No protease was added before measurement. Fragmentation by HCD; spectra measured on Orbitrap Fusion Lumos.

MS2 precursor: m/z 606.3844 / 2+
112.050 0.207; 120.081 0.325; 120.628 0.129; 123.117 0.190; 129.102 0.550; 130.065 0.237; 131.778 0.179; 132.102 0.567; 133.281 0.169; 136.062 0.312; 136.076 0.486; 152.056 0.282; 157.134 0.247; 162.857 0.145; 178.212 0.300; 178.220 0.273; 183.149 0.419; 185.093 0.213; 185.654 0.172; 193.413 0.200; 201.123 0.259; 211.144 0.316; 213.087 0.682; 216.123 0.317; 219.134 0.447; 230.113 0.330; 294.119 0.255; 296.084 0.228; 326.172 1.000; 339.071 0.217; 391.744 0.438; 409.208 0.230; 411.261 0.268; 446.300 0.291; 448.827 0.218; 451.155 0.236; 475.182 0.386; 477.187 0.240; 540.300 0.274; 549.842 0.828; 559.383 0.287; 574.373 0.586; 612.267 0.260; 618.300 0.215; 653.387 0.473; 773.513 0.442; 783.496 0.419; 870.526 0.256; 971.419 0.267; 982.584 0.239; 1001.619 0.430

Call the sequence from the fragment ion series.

With m/z 606.3844 and charge 2+, the precursor has a neutral mass of 1210.754 Da.

Starting from water plus a proton (19.018), the y series reads from the C-terminus:
y1 132.102: +113.084 = L/I
y2 219.134: +87.032 = S
y4 446.300: +227.166 = a gap that fits K + V (order open)
y5 559.383: +113.083 = L/I
y7 773.513: +214.130 = a gap that fits L/I + T (order open)
y9 1001.619: +228.106 = a gap that fits D + L/I, or E + V, or M + P (order open)
Delta mass, final y ion to intact peptide (MH+): 210.14 = a gap that fits L/I + P (order open)

b-ion ladder, read starting at the N-terminus, from a single proton (1.007):
b2 211.144: +210.137 = a gap that fits L/I + P (order open)
b3 326.172: +115.028 = D
b5 540.300: +214.128 = a gap that fits L/I + T (order open)
b6 653.387: +113.087 = L/I

Between the cleavages of b 326.172 and y 773.513, by the precursor mass: 113.08 = L/I
Between the cleavages of b 540.300 and y 773.513, by the precursor mass: 101.04 = T

From these steps alone: <gap 210.137>DLTLL<gap 227.166>SL. L = Leu or Ile.

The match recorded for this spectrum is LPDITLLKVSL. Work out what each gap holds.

The gap of 210.137 is LP, calculated 210.137.
The gap of 227.166 is KV, calculated 227.163.
Total: 1210.754 Da calculated, 1210.754 Da from the precursor.

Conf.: 0.99
Marked peaks:
326.172: b3
549.842: y10^2
132.102: y1
653.387: b6
219.134: y2
773.513: y7
1001.619: y9
183.149: a2
211.144: b2
446.300: y4
559.383: y5
540.300: b5
201.123: y2-H2O